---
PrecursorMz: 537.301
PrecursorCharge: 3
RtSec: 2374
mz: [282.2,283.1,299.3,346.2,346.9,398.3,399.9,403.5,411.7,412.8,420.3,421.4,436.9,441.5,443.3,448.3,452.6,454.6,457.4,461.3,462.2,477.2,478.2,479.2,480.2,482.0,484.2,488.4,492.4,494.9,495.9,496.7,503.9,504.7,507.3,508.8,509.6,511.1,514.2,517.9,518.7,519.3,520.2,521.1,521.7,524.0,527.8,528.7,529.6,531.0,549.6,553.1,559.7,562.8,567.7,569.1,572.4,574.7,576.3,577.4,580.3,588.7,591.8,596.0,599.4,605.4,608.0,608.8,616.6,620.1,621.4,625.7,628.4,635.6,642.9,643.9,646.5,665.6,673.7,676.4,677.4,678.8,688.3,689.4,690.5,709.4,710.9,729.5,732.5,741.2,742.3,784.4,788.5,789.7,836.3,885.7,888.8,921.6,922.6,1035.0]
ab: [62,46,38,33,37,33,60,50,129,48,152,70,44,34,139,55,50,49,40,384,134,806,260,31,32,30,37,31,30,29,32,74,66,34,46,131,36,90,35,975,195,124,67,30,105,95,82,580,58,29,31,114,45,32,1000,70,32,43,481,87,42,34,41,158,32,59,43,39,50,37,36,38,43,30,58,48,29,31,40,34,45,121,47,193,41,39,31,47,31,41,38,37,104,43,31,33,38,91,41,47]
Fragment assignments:
  411.7 b(7)++
  420.3 y(4)+
  461.3 b(8)++
  477.2 y(5)+
  478.2 y(5)+ iso1
  508.8 y(10)++ or b(9)-H2O++
  517.9 b(9)++
  567.7 b(10)++
  576.3 y(6)+
  596.0 b(11)++
  689.4 y(7)+
  690.5 y(7)+ iso1
  788.5 y(8)+
  921.6 b(8)+
  922.6 b(8)+ iso1
Proposed peptide: KSQIHDIVLVGGSTR (near certain, 99%)
PTMs: none | Elemental formula: C69H120N22O22 | Explained intensity: 50% | Bond coverage: 5 of 14 | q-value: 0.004 | Source protein: Heat shock cognate 71 kDa protein (HSPA8, P11142) | Protein positions: 328-342 | Neutral mass: 1608.881 Da | Order not shown by the fragments: K1-I7, G12-R15

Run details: This one is from Homo sapiens. Peptides were generated by digestion with trypsin. These are CID spectra acquired on LTQ Orbitrap Velos. Fragment masses are of low resolution, good to about 0.5 m/z.